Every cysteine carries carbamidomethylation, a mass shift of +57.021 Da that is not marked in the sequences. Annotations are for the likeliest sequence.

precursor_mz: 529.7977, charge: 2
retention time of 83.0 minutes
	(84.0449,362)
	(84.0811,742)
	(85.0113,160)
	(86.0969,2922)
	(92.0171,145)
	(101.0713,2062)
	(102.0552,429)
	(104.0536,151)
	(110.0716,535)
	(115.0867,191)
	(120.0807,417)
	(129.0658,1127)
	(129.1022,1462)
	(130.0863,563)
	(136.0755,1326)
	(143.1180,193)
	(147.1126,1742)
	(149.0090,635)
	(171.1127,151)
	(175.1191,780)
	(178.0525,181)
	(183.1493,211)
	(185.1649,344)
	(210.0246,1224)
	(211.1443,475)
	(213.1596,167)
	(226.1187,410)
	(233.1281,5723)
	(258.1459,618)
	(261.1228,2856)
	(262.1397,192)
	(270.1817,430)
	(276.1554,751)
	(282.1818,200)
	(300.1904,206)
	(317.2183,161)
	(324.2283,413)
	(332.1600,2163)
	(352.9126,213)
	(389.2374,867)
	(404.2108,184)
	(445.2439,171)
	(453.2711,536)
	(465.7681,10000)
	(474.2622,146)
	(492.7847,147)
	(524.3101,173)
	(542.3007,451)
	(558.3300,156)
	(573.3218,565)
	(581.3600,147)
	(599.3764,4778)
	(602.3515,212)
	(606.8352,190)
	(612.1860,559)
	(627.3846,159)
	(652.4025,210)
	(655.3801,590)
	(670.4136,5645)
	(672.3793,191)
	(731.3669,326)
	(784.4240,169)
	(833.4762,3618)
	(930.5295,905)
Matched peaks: 147.1126 = y1; 276.1554 = y2; 389.2374 = y3; 599.3764 = y5; 300.1904 = y5^2+; 670.4136 = y6; 833.4762 = y7; 930.5295 = y8; 465.7681 = y8^2+; 129.0658 = b2; 226.1187 = b3; 129.1022 = y1-H2O; 130.0863 = y1-NH3; 258.1459 = y2-H2O; 581.3600 = y5-H2O; 652.4025 = y6-H2O; 101.0713 = a2; 183.1493 = internal PL-CO; 211.1443 = internal PL; 233.1281 = internal PY-CO; 261.1228 = internal PY; 282.1818 = internal APL; 324.2283 = internal PLL; 332.1600 = internal APY; 445.2439 = internal YAPL; 453.2711 = internal PLLE; 542.3007 = internal PYAPL; 655.3801 = internal PYAPLL; 84.0449 = Imm-E-H2O; 84.0811 = Imm-K-NH3; 86.0969 = Imm-L/I; 102.0552 = Imm-E; 136.0755 = Imm-Y
ID: GAPYAPLLEK 99%
Modified residues: none
Elemental formula: C50H79N11O14
Theoretical neutral mass: 1057.5808 Da
Error: +0.0 ppm
Share of listed intensity explained: 85%
Bonds covered: 7 of 9
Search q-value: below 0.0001

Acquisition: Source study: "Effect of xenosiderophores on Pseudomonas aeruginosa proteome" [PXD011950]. Sample organism: Pseudomonas aeruginosa PAO1. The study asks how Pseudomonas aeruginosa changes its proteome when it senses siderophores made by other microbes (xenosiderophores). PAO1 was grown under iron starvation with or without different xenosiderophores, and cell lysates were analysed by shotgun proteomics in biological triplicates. The sample: strain: PAO1; material: cell lysate; medium: iron-starvation medium. The peptides result from digestion with trypsin. Acquired on Q Exactive.